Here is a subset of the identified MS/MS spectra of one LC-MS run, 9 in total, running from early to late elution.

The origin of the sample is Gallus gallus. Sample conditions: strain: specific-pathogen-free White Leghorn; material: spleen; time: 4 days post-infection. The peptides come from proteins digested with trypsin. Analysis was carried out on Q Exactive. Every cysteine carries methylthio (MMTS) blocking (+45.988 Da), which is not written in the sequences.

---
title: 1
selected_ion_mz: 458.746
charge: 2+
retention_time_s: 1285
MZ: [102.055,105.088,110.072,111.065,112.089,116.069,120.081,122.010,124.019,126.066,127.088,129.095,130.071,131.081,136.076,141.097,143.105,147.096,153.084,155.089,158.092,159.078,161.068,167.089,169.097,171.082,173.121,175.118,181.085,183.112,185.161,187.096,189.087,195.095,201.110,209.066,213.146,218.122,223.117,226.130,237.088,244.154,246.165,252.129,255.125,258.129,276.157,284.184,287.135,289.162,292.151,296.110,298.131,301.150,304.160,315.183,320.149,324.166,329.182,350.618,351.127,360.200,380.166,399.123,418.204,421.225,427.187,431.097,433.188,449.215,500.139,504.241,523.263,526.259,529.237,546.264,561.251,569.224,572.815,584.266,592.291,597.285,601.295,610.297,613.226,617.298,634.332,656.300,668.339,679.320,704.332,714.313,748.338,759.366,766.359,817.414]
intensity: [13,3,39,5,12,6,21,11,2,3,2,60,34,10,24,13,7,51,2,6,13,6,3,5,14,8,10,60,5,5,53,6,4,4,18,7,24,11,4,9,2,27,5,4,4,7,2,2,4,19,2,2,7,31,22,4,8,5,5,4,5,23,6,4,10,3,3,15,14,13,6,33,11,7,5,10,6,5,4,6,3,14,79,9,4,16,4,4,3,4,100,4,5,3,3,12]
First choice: VLSAQEGGR - firm, 99%
What each peak is: {"y1": 175.118, "y3": 289.162, "y4": 418.204, "y5": 546.264, "y6": 617.298, "y7": 704.332, "y8": 817.414, "y1-17": 158.092, "y5-17": 529.237, "internal SAQ": 287.135, "immonium E": 102.055}

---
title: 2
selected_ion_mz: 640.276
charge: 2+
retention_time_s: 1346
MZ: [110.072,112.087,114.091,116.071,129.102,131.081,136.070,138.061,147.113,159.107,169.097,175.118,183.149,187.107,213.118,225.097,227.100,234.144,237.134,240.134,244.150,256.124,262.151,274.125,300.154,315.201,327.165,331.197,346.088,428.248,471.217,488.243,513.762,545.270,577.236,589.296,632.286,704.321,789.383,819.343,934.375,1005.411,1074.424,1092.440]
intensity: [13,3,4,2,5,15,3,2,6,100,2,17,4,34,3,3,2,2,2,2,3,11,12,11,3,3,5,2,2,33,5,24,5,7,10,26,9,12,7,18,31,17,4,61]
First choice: SVSADDDTPESR at M+1 - firm, 99%
What each peak is: {"y1": 175.118, "y2": 262.151, "y4": 488.243, "y5": 589.296, "y6": 704.321, "y7": 819.343, "y8": 934.375, "y9": 1005.411, "y10": 1092.440, "b2": 187.107, "y4-17": 471.217, "y10-18": 1074.424, "b2-18": 169.097, "b4-18": 327.165, "internal PE": 227.100, "internal DDD": 346.088, "immonium R-17": 112.087}

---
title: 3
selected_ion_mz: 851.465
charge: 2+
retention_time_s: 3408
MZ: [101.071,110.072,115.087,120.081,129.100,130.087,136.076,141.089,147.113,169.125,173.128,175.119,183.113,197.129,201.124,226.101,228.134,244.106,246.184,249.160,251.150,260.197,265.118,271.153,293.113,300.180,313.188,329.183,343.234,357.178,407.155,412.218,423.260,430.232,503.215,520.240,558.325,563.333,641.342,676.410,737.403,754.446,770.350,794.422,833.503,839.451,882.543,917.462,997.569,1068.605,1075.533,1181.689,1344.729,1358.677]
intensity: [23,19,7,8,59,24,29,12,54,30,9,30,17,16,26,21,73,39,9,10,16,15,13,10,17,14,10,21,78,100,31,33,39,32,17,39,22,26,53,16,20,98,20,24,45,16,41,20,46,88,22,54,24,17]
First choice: LNEYLADKPVSQPVK at M+1 - firm, 99%
What each peak is: {"y1": 147.113, "y2": 246.184, "y3": 343.234, "y5": 558.325, "y7": 754.446, "y8": 882.543, "y9": 997.569, "y10": 1068.605, "y11": 1181.689, "y13^2+": 737.403, "y14^2+": 794.422, "b2": 228.134, "b3": 357.178, "b4": 520.240, "y1-17": 130.087, "b4-17": 503.215, "a3": 329.183, "internal PV": 197.129, "internal EY-28": 265.118, "internal EY": 293.113, "internal NEY": 407.155, "internal ADKP": 412.218, "immonium Q": 101.071, "immonium Y": 136.076}

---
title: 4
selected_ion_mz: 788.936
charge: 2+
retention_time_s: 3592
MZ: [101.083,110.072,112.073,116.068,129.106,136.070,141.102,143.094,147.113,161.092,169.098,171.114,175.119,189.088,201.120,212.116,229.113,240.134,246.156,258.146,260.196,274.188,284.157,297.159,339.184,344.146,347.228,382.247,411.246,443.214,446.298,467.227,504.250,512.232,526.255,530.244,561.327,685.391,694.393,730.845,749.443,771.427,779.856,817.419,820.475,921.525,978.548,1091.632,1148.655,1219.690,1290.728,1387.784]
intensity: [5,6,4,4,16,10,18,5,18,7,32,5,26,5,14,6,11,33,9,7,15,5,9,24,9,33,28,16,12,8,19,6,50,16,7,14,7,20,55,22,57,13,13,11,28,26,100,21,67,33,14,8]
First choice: STPAAGLGTAPLQHVR at M+1 - firm, 99%
What each peak is: {"y1": 175.119, "y2": 274.188, "y3": 411.246, "y6": 749.443, "y7": 820.475, "y8": 921.525, "y9": 978.548, "y10": 1091.632, "y11": 1148.655, "y12": 1219.690, "y13": 1290.728, "y14": 1387.784, "y14^2+": 694.393, "b2": 189.088, "y14-18^2+": 685.391, "b6-18": 467.227, "a2": 161.092, "a3": 258.146, "internal PA-28": 141.102, "internal PA": 169.098, "internal GL": 171.114, "internal PAA": 240.134, "immonium H": 110.072}

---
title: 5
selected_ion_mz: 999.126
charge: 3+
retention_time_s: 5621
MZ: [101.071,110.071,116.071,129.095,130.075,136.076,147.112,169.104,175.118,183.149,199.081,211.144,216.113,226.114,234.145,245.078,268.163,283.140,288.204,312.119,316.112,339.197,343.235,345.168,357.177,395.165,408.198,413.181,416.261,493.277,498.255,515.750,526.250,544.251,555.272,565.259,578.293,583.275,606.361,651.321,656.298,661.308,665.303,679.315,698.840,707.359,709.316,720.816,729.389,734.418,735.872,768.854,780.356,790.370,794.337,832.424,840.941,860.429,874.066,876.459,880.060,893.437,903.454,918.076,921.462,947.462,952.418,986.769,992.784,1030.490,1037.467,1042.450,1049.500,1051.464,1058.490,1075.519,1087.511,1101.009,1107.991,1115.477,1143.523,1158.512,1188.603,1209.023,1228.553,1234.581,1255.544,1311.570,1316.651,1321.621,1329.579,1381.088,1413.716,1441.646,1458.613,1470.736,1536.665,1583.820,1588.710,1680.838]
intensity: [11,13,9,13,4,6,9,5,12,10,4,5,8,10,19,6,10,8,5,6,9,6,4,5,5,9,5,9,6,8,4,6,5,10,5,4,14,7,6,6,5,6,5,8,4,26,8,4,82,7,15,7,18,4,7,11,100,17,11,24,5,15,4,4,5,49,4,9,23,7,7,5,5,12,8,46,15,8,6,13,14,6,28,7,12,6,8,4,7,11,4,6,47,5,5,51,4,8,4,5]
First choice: AGLDQGHDTGYLTESQSFGHLAMTNESK at M+1 - firm, 99%
What each peak is: {"y1": 147.112, "y2": 234.145, "y6": 709.316, "y7": 780.356, "y8": 893.437, "y9": 1030.490, "y9^2+": 515.750, "y10": 1087.511, "y10^2+": 544.251, "y11": 1234.581, "y12": 1321.621, "y12^2+": 661.308, "y14^2+": 768.854, "y20^2+": 1101.009, "y21^2+": 1158.512, "y23^2+": 1255.544, "b4": 357.177, "b7": 679.315, "b8": 794.337, "b10": 952.418, "b11": 1115.477, "b12": 1228.553, "b13": 1329.579, "b13^2+": 665.303, "b14": 1458.613, "b20^2+": 1051.464, "b21^2+": 1107.991, "b22^2+": 1143.523, "b23^2+": 1209.023, "b26^2+": 1381.088, "y3-18": 345.168, "b13-18": 1311.570, "b13-18^2+": 656.298, "b14-17": 1441.646, "b14-18^2+": 720.816, "b20-18^2+": 1042.450, "a2": 101.071, "a7": 651.321, "parent-18^3+": 992.784, "immonium H": 110.071, "immonium Y": 136.076}

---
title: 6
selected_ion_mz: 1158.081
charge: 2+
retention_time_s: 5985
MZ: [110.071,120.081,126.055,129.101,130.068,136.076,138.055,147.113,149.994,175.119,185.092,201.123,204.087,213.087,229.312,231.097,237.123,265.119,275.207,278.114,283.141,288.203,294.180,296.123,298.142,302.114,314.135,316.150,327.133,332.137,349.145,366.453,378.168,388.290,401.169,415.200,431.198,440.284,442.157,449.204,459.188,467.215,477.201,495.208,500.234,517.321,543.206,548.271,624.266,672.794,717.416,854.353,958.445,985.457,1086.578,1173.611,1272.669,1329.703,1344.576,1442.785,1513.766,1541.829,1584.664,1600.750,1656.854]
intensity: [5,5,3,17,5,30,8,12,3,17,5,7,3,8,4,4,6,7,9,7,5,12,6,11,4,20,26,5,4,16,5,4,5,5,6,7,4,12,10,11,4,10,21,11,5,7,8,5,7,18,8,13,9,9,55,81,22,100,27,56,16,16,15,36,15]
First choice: ETTYYDVLGVSPNASAEELKK at M+1 - firm, 99%
What each peak is: {"y1": 147.113, "y2": 275.207, "y3": 388.290, "y6": 717.416, "y10": 1086.578, "y11": 1173.611, "y12": 1272.669, "y13": 1329.703, "y14": 1442.785, "y15": 1541.829, "y16": 1656.854, "b2": 231.097, "b4": 495.208, "b8": 985.457, "y1-18": 129.101, "b2-18": 213.087, "b3-18": 314.135, "b4-18": 477.201, "b7-18": 854.353, "a4": 467.215, "internal SP": 185.092, "internal TY-28": 237.123, "internal TY": 265.119, "internal PNA": 283.141, "internal YY": 327.133, "internal YDV": 378.168, "internal TYYD": 543.206, "immonium Y": 136.076}

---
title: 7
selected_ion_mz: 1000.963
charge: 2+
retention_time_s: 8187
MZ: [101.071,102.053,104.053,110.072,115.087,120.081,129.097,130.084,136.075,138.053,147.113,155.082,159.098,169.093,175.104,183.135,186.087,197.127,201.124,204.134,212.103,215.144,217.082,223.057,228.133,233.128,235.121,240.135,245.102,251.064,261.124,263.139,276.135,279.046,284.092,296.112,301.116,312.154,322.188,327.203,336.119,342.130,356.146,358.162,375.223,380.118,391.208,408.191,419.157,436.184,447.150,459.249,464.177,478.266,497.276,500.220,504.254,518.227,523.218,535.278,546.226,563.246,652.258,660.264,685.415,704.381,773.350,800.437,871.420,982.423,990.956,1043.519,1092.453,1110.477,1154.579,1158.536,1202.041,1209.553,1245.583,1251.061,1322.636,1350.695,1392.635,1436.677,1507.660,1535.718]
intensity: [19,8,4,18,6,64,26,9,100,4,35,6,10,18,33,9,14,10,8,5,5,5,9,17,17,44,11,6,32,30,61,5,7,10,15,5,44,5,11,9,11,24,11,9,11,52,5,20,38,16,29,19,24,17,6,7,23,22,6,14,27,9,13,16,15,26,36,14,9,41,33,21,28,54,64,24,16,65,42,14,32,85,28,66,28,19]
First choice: QGDYVNLVQCESLEDLK at M+2 - firm, 99%
What each peak is: {"y1": 147.113, "y3": 375.223, "y6": 704.381, "y8": 982.423, "y9": 1110.477, "y10": 1209.553, "y11": 1322.636, "y12": 1436.677, "b2": 186.087, "b3": 301.116, "b4": 464.177, "b5": 563.246, "b3-17": 284.092, "b4-17": 447.150, "b5-17": 546.226, "b6-17": 660.264, "b7-17": 773.350, "b8-18": 871.420, "a1": 101.071, "a4": 436.184, "parent-18^2+": 990.956, "internal VNL": 327.203, "internal GDY": 336.119, "internal LED": 358.162, "immonium Y": 136.075}

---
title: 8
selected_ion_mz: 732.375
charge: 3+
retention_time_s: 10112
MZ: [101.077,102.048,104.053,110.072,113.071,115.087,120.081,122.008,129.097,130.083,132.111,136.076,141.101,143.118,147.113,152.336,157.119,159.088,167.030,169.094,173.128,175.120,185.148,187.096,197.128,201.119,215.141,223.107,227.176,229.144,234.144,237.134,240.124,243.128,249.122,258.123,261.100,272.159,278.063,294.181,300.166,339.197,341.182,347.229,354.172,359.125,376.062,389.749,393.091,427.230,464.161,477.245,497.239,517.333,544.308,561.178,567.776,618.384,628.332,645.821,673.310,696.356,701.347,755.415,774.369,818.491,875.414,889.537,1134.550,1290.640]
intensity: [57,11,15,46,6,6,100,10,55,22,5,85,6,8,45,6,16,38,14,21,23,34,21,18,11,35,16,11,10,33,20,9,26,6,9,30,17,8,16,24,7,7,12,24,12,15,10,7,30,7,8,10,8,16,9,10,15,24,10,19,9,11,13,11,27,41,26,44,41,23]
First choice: CQDVSVGSLQELASLTGIISK at M+1 - good, 90%
What each peak is: {"y1": 147.113, "y2": 234.144, "y3": 347.229, "y5": 517.333, "y6": 618.384, "y8": 818.491, "y9": 889.537, "b2": 278.063, "b3": 393.091, "b3-17": 376.062, "b5-18": 561.178, "a1": 122.008}

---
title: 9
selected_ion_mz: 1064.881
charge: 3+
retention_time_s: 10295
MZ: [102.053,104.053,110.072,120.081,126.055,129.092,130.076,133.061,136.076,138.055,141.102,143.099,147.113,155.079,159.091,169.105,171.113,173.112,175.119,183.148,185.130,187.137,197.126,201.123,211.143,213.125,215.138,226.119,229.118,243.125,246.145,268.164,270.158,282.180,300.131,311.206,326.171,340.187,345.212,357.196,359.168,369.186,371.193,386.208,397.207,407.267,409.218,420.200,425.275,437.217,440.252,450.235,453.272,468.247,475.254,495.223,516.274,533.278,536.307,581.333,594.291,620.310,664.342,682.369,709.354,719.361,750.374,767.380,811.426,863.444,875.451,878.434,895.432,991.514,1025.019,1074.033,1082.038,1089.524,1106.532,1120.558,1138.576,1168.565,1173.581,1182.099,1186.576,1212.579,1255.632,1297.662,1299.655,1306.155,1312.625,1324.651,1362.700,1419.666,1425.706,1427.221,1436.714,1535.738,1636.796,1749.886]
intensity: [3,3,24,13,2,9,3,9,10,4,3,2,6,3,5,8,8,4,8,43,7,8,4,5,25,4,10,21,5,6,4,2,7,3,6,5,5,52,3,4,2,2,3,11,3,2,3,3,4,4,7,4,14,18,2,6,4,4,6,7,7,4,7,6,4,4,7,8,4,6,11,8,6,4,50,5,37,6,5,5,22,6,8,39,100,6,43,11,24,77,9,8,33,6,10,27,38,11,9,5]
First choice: GAPIEITFSINPSDLTVHLPGHQFSFPNR at M+1 - firm, 99%
What each peak is: {"y1": 175.119, "y3": 386.208, "y4": 533.278, "y5": 620.310, "y6": 767.380, "y7": 895.432, "y9": 1089.524, "y10": 1186.576, "y11": 1299.655, "y12": 1436.714, "y15": 1749.886, "y15^2+": 875.451, "y18^2+": 1025.019, "y19^2+": 1082.038, "y20^2+": 1138.576, "y21^2+": 1182.099, "y22^2+": 1255.632, "y23^2+": 1306.155, "y24^2+": 1362.700, "y25^2+": 1427.221, "b3": 226.119, "b5": 468.247, "b6": 581.333, "b7": 682.369, "y3-17": 369.186, "y10-18": 1168.565, "y12-17": 1419.666, "y21-17^2+": 1173.581, "y23-17^2+": 1297.662, "b5-18": 450.235, "b8-18": 811.426, "b14-17": 1425.706, "a5": 440.252, "internal PI-28": 183.148, "internal SI": 201.123, "internal PI": 211.143, "internal IT": 215.138, "internal DL": 229.118, "internal LPG": 268.164, "internal API": 282.180, "internal PIE": 340.187, "internal FPN": 359.168, "internal PGHQ": 420.200, "internal PIEI": 453.272, "immonium E": 102.053, "immonium H": 110.072, "immonium F": 120.081}